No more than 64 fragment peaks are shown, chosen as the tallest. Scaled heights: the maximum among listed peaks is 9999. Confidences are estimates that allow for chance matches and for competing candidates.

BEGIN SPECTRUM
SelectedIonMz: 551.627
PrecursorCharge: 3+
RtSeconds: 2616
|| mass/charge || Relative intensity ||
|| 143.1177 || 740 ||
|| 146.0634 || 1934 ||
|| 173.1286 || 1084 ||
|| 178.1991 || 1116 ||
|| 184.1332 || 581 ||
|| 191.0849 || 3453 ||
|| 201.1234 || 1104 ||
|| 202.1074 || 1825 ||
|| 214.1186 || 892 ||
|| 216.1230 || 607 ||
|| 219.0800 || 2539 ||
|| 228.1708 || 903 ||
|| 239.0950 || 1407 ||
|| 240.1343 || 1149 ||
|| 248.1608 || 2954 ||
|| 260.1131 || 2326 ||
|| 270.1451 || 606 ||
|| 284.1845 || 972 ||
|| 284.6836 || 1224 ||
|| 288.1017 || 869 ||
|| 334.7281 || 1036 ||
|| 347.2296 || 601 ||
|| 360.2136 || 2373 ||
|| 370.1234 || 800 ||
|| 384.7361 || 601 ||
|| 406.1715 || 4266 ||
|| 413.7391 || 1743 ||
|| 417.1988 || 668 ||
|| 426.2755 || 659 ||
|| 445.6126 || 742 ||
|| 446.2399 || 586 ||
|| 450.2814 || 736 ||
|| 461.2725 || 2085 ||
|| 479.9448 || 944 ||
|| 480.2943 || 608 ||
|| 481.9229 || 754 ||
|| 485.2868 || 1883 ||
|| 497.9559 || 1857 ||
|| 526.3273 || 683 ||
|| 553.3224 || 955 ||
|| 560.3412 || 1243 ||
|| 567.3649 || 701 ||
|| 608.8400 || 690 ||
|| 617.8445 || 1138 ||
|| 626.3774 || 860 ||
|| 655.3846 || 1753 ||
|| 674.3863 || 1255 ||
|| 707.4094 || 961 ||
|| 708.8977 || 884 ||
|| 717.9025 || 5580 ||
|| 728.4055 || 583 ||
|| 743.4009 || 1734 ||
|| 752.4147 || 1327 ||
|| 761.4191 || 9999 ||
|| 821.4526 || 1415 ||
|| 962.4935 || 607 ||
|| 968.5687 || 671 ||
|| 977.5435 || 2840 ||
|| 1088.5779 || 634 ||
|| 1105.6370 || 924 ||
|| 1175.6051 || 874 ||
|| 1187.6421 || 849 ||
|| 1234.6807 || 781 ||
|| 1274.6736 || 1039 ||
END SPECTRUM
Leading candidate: MSSIEKGVNFVNVKT
Match probability: 0.99
Modified residues: none; Elemental formula: C72H121N19O23S; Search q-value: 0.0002
Marked peaks: 173.1286 -> int(SI-CO); 191.0849 -> a2; 201.1234 -> int(SI); 214.1186 -> int(VN); 219.0800 -> b2; 228.1708 -> int(VK); 248.1608 -> y2; 288.1017 -> b3-H2O; 347.2296 -> y3; 417.1988 -> int(SSIE); 461.2725 -> y4; 553.3224 -> y10^2; 560.3412 -> y5; 608.8400 -> y11-H2O^2; 617.8445 -> y11^2; 674.3863 -> y12^2; 707.4094 -> y6; 708.8977 -> y13-H2O^2; 717.9025 -> y13^2; 752.4147 -> y14-H2O^2; 761.4191 -> y14^2; 821.4526 -> y7; 977.5435 -> y9; 1105.6370 -> y10; 1234.6807 -> y11

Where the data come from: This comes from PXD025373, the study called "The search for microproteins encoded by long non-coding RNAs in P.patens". Sample source (organism): Physcomitrium patens. Sample conditions: material: gametophore; extract: endogenous peptides. The peptides went into the measurement without being digested by a protease. The instrument was Q Exactive HF, and the fragmentation method was HCD.